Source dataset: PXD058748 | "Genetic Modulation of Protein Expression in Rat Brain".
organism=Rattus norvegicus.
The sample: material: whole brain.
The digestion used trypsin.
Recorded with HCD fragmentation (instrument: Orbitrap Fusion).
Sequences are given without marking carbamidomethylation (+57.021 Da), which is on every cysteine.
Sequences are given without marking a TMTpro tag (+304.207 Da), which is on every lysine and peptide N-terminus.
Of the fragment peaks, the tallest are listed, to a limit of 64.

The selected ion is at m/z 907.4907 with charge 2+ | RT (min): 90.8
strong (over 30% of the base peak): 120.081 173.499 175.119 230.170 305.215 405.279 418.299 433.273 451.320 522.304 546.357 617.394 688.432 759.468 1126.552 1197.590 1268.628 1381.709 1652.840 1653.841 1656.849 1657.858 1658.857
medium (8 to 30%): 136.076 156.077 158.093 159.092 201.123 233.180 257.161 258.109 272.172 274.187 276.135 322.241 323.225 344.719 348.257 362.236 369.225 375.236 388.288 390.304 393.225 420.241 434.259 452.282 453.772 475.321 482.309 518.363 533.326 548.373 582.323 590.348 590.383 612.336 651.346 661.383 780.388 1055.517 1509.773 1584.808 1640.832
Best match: QLAAAFQEEFTVR (confident)
Mods: only the fixed ones | Elemental formula: C76[13C]7H129N19[15N]2O24 | Calculated monoisotopic mass: 1812.9695 Da | Precursor mass error: -1.5 ppm | Matched intensity: 49% | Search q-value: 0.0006 | Order taken from the database: F6-Q7
Annotated peaks:
433.27: b1
175.12: y1
759.47: b5
305.22: cleaved tag
546.36: b2
522.30: y4
1268.63: y11
1381.71: y12
120.08: imm(F)
1197.59: y10
617.39: b3
688.43: b4
1126.55: y9
405.28: a1
651.35: y5
158.09: y1-NH3
276.14: int FQ
274.19: y2
375.24: y3
258.11: int QE
518.36: a2
1055.52: y8
780.39: y6
201.12: int TV
257.16: y2-NH3